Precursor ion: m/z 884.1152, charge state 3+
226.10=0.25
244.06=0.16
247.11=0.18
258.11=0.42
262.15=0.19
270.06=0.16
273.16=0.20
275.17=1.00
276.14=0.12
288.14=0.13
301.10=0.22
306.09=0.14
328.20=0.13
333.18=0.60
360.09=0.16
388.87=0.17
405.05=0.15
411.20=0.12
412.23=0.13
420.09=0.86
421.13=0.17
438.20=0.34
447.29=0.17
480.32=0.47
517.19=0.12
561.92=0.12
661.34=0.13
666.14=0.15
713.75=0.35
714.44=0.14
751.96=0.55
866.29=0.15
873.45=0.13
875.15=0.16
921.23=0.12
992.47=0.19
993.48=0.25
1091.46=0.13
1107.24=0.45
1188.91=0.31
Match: HHYPQISFVDIRPADDIEAIADK
ID confidence: fairly high, 90%
Lower-ranked matches: none close
Modified residues: none; Formula: C119H180N32O37; Monoisotopic mass: 2649.3187 Da; From protein: Polyketide synthase PksM (pksM, P40872); Location: 1354-1376; Species: Bacillus subtilis; Order not fixed by the main ion series: P4-I6, S7-D10, I11-I20, D22-K23
Fragment ions:
y2-H2O: 244.06
a2: 247.11
y2: 262.15
b2: 275.17
y3: 333.18
b6^2: 388.87
b3-H2O: 420.09
b3-H2O M+1: 421.13
b3: 438.20
y5 or b4-H2O: 517.19
y13^2: 713.75
b8-H2O: 992.47
b8-NH3: 993.48
b9-H2O: 1091.46
y20^2: 1107.24
y21^2: 1188.91

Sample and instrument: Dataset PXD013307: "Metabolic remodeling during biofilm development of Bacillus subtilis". The sample is from Bacillus subtilis subsp. subtilis NCIB 3610 = ATCC 6051 = DSM 10. Sample conditions: strain: NCIB 3610; material: pellicle biofilm cells; time: 28 h. The enzyme used for digestion was trypsin. Peptides were fragmented with HCD. Fragment tolerance: 0.5 m/z.